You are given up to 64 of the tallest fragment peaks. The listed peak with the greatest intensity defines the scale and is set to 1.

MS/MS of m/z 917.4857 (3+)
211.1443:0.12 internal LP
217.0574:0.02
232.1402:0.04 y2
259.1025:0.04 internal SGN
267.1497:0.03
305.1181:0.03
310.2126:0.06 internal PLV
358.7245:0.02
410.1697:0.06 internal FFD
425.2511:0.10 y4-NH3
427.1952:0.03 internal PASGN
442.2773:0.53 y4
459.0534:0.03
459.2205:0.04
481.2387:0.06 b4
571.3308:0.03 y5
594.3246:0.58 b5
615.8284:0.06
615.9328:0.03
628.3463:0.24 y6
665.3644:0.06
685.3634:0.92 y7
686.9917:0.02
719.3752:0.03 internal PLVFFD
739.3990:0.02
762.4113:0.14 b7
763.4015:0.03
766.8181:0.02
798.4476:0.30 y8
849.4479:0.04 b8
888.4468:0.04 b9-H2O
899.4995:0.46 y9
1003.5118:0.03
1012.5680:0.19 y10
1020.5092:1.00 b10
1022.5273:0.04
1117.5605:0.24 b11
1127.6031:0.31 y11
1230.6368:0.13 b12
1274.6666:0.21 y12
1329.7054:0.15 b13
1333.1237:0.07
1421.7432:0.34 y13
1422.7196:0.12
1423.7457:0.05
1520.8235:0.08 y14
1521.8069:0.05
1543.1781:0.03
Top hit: [Carbamidomethyl]-PPTQLPASGNPLVFFDITLGGEPLGR (confidence 70%)
Precursor neutral mass: 2749.435 Da

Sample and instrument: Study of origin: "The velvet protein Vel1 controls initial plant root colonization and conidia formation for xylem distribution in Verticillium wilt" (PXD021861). Biological source: Verticillium dahliae JR2. The study characterises the four velvet proteins of the plant-pathogenic fungus Verticillium dahliae (Vel1, Vel2, Vel3, Vos1) in development, secondary metabolism and tomato infection. For the proteomics part, GFP-tagged velvet proteins were affinity-purified from vegetative mycelium with GFP-Trap beads and compared with free GFP and wild-type controls to find interaction partners. Recorded for this sample: strain: JR2; material: mycelium; medium: potato dextrose medium; time: 72 h growth; extract: GFP-Trap affinity pull-down. Protein digestion was performed with trypsin. Acquisition was done on Q Exactive HF. The peak lists were processed by MaxQuant, which moves fragments of known charge to their 1+ m/z.